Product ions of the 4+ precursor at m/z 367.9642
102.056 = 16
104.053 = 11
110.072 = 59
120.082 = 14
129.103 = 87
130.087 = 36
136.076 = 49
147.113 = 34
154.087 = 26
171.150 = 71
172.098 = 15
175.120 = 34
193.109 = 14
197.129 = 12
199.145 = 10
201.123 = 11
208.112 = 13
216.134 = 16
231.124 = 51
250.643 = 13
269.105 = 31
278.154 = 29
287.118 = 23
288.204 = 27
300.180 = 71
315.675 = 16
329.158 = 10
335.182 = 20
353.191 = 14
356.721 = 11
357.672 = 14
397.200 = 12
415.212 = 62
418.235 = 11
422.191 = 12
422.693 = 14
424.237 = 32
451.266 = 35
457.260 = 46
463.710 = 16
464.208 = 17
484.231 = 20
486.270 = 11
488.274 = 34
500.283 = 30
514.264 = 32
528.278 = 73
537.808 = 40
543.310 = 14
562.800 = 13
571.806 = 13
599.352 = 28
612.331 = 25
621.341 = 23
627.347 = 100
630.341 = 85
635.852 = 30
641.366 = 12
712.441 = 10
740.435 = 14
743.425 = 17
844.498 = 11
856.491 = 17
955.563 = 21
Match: VVERELISKHMK
Match probability: 0.99
Competing matches: nothing close
Modified residues: none | Molecular formula: C64H113N19O18S | Precursor mass error: +3.1 ppm | Share of listed intensity explained: 45% | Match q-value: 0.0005 | Observed mass: 1467.828 Da
Identified fragments:
102.056 = 16 imm(E)
104.053 = 11 imm(M)
110.072 = 59 imm(H)
120.082 = 14 ?
129.103 = 87 y1-18
130.087 = 36 y1-17
136.076 = 49 ?
147.113 = 34 y1
154.087 = 26 ?
171.150 = 71 a2
172.098 = 15 ?
175.120 = 34 ?
193.109 = 14 ?
197.129 = 12 ?
199.145 = 10 b2
201.123 = 11 ?
208.112 = 13 y3^2+
216.134 = 16 ?
231.124 = 51 ?
250.643 = 13 ?
269.105 = 31 ?
278.154 = 29 y2
287.118 = 23 ?
288.204 = 27 ?
300.180 = 71 ?
315.675 = 16 y5^2+
329.158 = 10 ?
335.182 = 20 ?
353.191 = 14 ?
356.721 = 11 ?
357.672 = 14 ?
397.200 = 12 y3-18
415.212 = 62 y3
418.235 = 11 ?
422.191 = 12 ?
422.693 = 14 ?
424.237 = 32 y10^3+
451.266 = 35 ?
457.260 = 46 y11^3+
463.710 = 16 ?
464.208 = 17 ?
484.231 = 20 ?
486.270 = 11 ?
488.274 = 34 ?
500.283 = 30 ?
514.264 = 32 int VERE
528.278 = 73 int EREL
537.808 = 40 ?
543.310 = 14 y4
562.800 = 13 ?
571.806 = 13 ?
599.352 = 28 ?
612.331 = 25 y5-18
621.341 = 23 ?
627.347 = 100 ?
630.341 = 85 y5
635.852 = 30 y10^2+
641.366 = 12 ?
712.441 = 10 ?
740.435 = 14 ?
743.425 = 17 y6
844.498 = 11 ?
856.491 = 17 ?
955.563 = 21 ?

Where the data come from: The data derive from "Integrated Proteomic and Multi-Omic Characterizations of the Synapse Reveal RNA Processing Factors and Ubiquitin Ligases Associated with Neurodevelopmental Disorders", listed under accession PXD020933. Species listed for the study: Homo sapiens and Mus musculus. Experimental condition: material: cortex; genotype: wild type; treatment: immunoprecipitation with anti-CUL3; time: adult; extract: immunoprecipitate. Protease used: trypsin. Acquired on Q Exactive with HCD.